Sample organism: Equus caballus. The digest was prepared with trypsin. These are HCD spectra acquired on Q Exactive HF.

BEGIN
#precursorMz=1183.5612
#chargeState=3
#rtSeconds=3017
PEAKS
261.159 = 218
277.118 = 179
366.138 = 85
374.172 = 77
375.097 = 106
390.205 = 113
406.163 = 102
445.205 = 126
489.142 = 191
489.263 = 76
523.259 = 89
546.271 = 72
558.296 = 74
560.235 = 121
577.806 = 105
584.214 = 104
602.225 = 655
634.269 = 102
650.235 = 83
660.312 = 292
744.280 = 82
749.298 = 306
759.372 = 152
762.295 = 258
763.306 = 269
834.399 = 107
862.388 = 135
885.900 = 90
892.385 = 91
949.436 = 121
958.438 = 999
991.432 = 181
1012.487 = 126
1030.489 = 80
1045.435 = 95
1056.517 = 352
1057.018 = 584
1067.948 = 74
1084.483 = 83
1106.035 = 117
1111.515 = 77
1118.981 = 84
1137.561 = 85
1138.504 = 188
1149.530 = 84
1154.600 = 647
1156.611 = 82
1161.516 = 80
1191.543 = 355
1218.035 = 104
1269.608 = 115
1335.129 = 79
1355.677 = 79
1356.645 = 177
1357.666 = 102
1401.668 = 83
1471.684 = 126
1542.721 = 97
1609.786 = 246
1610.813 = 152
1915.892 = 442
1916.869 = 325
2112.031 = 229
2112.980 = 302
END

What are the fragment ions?
261.159: b2; 277.118: internal-FE; 374.172: internal-PEF; 390.205: b3; 406.163: internal-FEE; 523.259: y4; 560.235: internal-PEFAD; 577.806: y10++; 634.269: b5; 660.312: y5; 759.372: y6; 763.306: b6; 862.388: b7; 949.436: y17-H2O++; 958.438: y17++; 991.432: b8; 1056.517: y19++; 1057.018: y19++ iso1; 1106.035: y20++; 1137.561: y10-NH3; 1138.504: b9; 1154.600: y10; 1269.608: y11; 1335.129: y24-H2O++; 1356.645: y12; 1471.684: y13; 1542.721: y14; 1915.892: y17; 2112.031: y19

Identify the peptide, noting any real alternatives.
IFEEDEVEFISVPVPEFADSDPANIVHDFNK (0.99)

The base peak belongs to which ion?
The signal at m/z 958.438 is annotated y17++: the last 17 residues (PEFADSDPANIVHDFNK), charge 2+.